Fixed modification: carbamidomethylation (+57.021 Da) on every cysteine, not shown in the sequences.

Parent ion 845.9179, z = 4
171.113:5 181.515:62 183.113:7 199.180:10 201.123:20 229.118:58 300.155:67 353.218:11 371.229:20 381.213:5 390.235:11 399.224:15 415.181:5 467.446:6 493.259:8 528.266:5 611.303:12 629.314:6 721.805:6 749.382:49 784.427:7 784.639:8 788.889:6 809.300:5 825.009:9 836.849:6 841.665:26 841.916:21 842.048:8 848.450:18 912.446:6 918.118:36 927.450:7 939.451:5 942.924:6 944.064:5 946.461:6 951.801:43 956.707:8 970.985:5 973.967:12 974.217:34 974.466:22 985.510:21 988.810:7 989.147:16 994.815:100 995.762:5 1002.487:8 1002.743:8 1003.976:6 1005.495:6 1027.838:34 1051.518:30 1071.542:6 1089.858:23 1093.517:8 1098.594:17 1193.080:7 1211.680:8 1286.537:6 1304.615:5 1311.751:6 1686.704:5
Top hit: LDAVETPLRSNEDEDEQEVLIHVPFDGSVK 90%
Elemental formula: C146H230N38O54
Precursor mass error: +0.2 ppm
Share of listed intensity explained: 66%
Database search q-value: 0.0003
Protein: Uncharacterized protein (CHLRE_02g110450v5, A8I3E4)
Position in protein: 56-85
Protein's organism: Chlamydomonas reinhardtii
Measured neutral mass: 3379.642 Da
What each peak is: 390.235 -> y(4)+, 749.382 -> y(7)+, 848.450 -> y(8)+, 985.510 -> y(9)+, 493.259 -> y(9)++, 1098.594 -> y(10)+, 1211.680 -> y(11)+, 784.427 -> y(14)++, 970.985 -> y(17)++, 918.118 -> y(24)+++, 951.801 -> y(25)+++, 994.815 -> y(26)+++, 1027.838 -> y(27)+++, 1051.518 -> y(28)+++, 788.889 -> y(28)++++, 1089.858 -> y(29)+++, 229.118 -> b(2)+, 300.155 -> b(3)+, 399.224 -> b(4)+, 528.266 -> b(5)+, 629.314 -> b(6)+, 381.213 -> b(4)-H2O+, 611.303 -> b(6)-H2O+, 201.123 -> a(2)+, 371.229 -> a(4)+, 841.665 -> precursor-NH3++++, 171.113 -> int. AV, 415.181 -> int. DAVE, 841.916 -> precursor-NH3++++ M+1

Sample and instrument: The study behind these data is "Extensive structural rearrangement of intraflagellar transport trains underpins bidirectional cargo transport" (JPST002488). Taxon: Chlamydomonas reinhardtii. Recorded for this sample: strain: CC-4422 (dhc1b-3, mt+); genotype: dhc1b-3 temperature-sensitive dynein-2 heavy chain mutant; material: cilia; treatment: 34 °C for 10 hours, in situ DSSO cross-linking; medium: Tris-acetate-phosphate (TAP); extract: DSSO cross-linked peptides, size exclusion chromatography fraction; fraction: SEC B2. Digest: trypsin. The instrument in this experiment was Orbitrap Eclipse.